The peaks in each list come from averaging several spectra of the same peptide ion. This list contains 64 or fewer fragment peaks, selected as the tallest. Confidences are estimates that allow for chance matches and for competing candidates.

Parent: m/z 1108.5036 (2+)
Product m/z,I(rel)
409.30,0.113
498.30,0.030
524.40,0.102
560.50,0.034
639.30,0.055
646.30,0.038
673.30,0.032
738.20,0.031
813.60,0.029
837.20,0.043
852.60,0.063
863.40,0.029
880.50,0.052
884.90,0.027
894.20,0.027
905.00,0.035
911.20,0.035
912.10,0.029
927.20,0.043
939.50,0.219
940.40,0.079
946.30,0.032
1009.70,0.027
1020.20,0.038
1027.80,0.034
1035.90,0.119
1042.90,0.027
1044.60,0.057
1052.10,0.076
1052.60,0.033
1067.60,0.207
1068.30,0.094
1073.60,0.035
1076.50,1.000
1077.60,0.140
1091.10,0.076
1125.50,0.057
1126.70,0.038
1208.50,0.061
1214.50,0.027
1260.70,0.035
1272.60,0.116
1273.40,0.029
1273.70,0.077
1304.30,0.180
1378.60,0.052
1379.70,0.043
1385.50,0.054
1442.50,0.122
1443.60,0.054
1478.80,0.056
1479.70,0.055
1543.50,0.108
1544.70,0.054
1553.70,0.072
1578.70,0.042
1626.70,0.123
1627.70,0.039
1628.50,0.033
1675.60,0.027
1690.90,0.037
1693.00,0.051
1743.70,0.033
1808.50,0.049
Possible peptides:
1. IPDSLM[Oxidation]TGLM[Oxidation]WSNVDDYAR (99%)
Modifications: oxidation on M6 and oxidation on M10 | Elemental formula: C95H146N24O33S2 | Explained intensity: 33% | Source protein: Probable mannosyl-oligosaccharide glucosidase (SPAC6G10.09, O14255) | Location: 59-77 | Species: Schizosaccharomyces pombe | Stretches of unproven order: P2-L5, G8-L9, Y17-R19
Identified fragments: y3 at 409.30, y4 at 524.40, y5 at 639.30, y7 at 852.60, y8 at 939.50, y9 at 1125.50, y10 at 1272.60, y12 at 1442.50, y13 at 1543.50, y14 at 1690.90, y18 2+ at 1052.10, b6 at 673.30, b13 at 1478.80, b15 at 1693.00, b8-H2O at 813.60, b10-H2O at 1073.60, a5 at 498.30, y8 iso1 at 940.40, y9 iso1 at 1126.70, y10 iso1 at 1273.40, y12 iso1 at 1443.60, b13 iso1 at 1479.70, y13 iso1 at 1544.70

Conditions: The origin of the sample is Schizosaccharomyces pombe. Fragmentation = CID. Fragment masses are of low resolution, good to about 0.5 m/z.